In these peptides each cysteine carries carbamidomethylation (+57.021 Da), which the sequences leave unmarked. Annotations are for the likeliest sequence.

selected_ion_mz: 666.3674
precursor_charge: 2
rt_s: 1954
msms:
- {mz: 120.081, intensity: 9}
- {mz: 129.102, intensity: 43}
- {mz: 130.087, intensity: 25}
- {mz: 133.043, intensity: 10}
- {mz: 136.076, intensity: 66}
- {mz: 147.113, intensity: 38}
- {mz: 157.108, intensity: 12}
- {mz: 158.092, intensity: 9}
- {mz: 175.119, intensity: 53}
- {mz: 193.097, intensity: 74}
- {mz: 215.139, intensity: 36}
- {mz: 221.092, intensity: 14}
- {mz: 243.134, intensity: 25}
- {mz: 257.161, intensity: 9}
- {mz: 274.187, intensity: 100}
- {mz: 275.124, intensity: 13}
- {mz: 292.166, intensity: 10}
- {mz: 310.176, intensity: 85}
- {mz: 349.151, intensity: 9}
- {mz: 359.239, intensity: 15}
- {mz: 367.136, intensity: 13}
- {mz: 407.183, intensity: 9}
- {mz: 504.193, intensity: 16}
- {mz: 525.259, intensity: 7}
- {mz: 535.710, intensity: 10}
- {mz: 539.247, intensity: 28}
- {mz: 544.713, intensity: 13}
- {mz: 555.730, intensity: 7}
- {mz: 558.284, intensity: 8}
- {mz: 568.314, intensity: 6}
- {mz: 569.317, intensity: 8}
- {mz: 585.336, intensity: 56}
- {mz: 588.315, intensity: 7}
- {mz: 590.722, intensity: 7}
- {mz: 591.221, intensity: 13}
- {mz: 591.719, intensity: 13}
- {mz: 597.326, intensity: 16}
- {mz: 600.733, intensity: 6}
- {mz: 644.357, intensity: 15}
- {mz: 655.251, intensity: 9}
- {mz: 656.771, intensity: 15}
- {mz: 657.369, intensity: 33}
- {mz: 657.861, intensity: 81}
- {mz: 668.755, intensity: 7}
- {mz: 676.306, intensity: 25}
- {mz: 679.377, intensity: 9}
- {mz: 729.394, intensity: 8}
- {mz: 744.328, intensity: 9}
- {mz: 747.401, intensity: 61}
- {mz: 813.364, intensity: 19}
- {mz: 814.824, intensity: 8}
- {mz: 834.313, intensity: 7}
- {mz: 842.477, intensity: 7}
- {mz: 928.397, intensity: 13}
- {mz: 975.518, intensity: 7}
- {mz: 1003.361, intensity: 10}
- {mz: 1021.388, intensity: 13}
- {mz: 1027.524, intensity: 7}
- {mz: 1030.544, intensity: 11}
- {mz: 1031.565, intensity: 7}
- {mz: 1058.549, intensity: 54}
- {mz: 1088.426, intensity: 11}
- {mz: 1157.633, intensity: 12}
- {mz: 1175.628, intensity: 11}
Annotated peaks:
  175.12 y1
  274.19 y2
  747.40 y7
  975.52 y9
  1175.63 y11
  588.32 y11 2+
  585.34 b5
  729.39 b7
  842.48 b8
  1058.55 b10
  157.11 y1-H2O
  158.09 y1-NH3
  257.16 y2-NH3
  568.31 b5-NH3
  657.37 parent-H2O 2+
  657.86 parent-NH3 2+
Best candidate: RTVLDSGISEVR
Chance of being right: 99%
Elemental formula: C55H98N18O20 | Error: -0.2 ppm | Matched intensity: 38% | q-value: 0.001 | Protein's organism: Bos taurus | Observed mass: 1330.720 Da | Residues whose order the peaks leave open: T2-V3, L4-D5, S6-G7, S9-E10

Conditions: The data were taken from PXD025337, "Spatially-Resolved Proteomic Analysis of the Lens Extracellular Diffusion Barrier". Sample origin: Bos taurus. The sample: material: lens cortex (laser capture microdissected). Protein digestion was performed with trypsin. Spectra were recorded on Q Exactive Plus using HCD fragmentation.